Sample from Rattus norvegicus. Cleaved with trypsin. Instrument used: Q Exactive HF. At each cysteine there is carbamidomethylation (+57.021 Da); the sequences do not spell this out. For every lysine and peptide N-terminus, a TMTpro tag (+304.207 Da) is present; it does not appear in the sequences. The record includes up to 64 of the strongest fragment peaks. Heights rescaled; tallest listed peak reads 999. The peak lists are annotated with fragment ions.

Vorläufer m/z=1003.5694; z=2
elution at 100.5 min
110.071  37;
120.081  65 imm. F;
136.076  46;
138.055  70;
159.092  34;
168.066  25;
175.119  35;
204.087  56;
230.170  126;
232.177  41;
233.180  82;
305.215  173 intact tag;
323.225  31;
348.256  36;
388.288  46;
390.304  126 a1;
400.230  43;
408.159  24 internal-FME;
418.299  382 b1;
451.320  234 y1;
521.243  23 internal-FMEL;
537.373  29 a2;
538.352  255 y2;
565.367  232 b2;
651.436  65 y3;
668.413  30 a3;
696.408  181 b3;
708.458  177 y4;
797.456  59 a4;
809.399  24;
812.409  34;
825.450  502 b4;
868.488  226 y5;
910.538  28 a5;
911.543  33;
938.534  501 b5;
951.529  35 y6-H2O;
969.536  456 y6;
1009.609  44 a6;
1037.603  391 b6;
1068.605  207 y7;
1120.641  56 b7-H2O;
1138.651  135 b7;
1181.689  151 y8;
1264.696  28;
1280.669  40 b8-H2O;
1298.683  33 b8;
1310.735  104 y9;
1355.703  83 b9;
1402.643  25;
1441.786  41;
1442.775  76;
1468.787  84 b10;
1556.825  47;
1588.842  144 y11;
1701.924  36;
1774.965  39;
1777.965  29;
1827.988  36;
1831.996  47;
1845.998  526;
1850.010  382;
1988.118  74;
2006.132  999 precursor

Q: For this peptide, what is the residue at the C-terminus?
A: The residue is lysine (K).

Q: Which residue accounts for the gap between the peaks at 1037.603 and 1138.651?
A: They sit 101.048 apart, and that matches threonine (T) (residue mass 101.048).

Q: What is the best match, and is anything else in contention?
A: LFMELVTCGLSK
Confidence: 99%
Alternative assignments: none

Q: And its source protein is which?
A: Small ribosomal subunit protein mS31 (Mrps31, B0BN56), residues 340 to 351.

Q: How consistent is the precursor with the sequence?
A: Error +0.3 ppm vs. calculated m/z 1003.5691.

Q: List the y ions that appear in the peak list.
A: y1, y2, y3, y4, y5, y6, y7, y8, y9 and y11.